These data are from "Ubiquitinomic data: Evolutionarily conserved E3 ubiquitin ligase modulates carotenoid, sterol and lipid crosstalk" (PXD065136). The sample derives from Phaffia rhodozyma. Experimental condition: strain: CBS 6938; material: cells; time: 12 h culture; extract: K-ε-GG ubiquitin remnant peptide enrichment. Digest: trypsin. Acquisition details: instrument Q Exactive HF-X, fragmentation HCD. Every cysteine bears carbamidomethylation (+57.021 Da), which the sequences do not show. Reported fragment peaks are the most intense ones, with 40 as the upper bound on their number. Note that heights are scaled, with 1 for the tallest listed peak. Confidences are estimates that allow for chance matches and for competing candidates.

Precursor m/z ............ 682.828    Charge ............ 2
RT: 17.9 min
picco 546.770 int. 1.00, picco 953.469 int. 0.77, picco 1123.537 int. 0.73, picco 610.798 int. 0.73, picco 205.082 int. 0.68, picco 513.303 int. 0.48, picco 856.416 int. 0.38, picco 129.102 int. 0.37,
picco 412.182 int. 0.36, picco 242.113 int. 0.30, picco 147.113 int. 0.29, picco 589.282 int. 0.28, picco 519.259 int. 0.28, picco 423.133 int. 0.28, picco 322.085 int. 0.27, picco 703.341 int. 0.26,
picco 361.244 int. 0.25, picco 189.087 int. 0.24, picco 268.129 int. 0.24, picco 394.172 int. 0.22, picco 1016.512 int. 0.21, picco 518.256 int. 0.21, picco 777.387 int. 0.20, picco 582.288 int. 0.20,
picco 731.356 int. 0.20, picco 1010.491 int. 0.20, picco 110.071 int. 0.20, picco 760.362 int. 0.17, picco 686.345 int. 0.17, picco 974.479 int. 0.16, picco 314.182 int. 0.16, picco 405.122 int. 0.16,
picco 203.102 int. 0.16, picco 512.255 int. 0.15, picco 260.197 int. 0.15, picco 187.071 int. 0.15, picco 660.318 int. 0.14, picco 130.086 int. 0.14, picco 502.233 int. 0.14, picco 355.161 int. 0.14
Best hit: TTSTGSVAAPSEEK
Confidence: 0.90
Elemental formula: C55H93N15O25 | Calculated mass: 1363.6467 Da | Intensity explained: 15% | Measured neutral mass: 1363.641 Da | Order not shown by the fragments: S3-T4, G5-V7, P10-E13
Fragment assignments:
- 129.102: y(1)-18
- 147.113: y(1)
- 589.282: y(5)
- 731.356: y(7)
- 974.479: y(10)
- 203.102: b(2)
- 660.318: y(6)
- 130.086: y(1)-17